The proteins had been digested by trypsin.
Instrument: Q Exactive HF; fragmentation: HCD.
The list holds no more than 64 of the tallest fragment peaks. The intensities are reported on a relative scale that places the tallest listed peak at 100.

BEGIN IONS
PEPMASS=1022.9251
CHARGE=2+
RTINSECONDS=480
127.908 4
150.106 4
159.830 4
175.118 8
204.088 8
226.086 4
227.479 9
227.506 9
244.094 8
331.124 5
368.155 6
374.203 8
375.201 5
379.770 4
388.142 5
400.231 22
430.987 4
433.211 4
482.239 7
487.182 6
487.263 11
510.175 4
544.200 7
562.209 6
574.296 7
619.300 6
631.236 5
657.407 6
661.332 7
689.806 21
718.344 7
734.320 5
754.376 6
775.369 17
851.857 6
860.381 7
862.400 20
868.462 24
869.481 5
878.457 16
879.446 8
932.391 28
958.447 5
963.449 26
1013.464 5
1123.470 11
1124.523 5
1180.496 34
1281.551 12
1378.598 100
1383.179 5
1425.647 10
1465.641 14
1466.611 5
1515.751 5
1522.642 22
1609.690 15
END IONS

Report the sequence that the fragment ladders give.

Precursor at m/z 1022.9251 and 2+, hence neutral mass 2043.836 Da.

Beginning at water plus a proton (19.018), read the y ions from the C-terminus:
y1 175.118: +156.100 = R
y 400.231: +225.113 = a gap, perhaps P + Q
y 487.263: +87.032 = S
y 574.296: +87.033 = S
y 661.332: +87.036 = S
y 718.344: +57.012 = G
y 775.369: +57.025 = G
y 862.400: +87.031 = S
y 963.449: +101.049 = T
y 1123.470: +160.021 = C(+57.02)
y 1180.496: +57.026 = G
y 1281.551: +101.055 = T
y 1378.598: +97.047 = P
y 1465.641: +87.043 = S
y 1609.690: +144.049 = a gap, perhaps G + S
MH+ exceeds the last y ion by 435.15, corresponding to residues not identified by this step

Sequence with mass gaps: <435.15><144.049>SPTGC(+57.02)TSGGSSS<225.113>R.

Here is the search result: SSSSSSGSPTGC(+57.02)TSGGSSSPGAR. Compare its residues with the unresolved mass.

The gap of 435.15 is SSSSS, calculated 435.160.
The gap of 144.049 is SG, calculated 144.053.
The gap of 225.113 is PGA, calculated 225.111.
Whole peptide: calculated 2043.840 Da, measured 2043.836.

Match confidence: almost certain
Interpreted peaks: 175.118 = y_1 | 244.094 = b_3-H2O | 331.124 = b_4-H2O | 400.231 = y_4 | 487.263 = y_5 | 562.209 = b_7-H2O | 574.296 = y_6 | 661.332 = y_7 | 689.806 = y_15++ | 718.344 = y_8 | 775.369 = y_9 | 862.400 = y_10 | 963.449 = y_11 | 1123.470 = y_12 | 1180.496 = y_13 | 1281.551 = y_14 | 1378.598 = y_15 | 1465.641 = y_16 | 1522.642 = y_17 | 1609.690 = y_18